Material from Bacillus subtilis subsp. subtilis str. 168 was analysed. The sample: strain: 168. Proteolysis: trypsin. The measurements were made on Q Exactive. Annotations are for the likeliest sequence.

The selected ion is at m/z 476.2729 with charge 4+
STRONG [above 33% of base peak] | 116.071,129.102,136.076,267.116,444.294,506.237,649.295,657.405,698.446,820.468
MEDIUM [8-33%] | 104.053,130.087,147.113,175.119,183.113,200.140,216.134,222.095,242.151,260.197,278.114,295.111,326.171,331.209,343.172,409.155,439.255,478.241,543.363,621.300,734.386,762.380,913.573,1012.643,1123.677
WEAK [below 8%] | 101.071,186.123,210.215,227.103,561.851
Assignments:
| m/z | ion |
|---|---|
| 147.113 | y1 +K |
| 260.197 | y2 +I |
| 698.446 | y6 |
| 913.573 | y8 +SK |
| 1012.643 | y9 +V |
| 343.172 | b3 +REG |
| 506.237 | b4 +Y |
| 649.295 | b5 +E[Methyl] |
| 762.380 | b6 +L |
| 129.102 | y1-H2O |
| 130.087 | y1-NH3 |
| 1123.677 | y10-NH3 |
| 561.851 | y10-H2O^2+ |
| 478.241 | a4 |
| 621.300 | a5 |
| 734.386 | a6 |
| 326.171 | int(PEV) |
| 439.255 | int(PEVI) |
| 101.071 | immonium Q |
| 136.076 | immonium Y |
Call: REGYE[Methyl]LQVSKPEVIIK (probable)
Formula: C86H144N22O26
Monoisotopic mass: 1901.0622 Da
Error: +0.1 ppm
Explained intensity: 47%
Cleavages seen: 9 of 15
Residues whose order the peaks leave open: R1-G3, S9-K10, P11-I14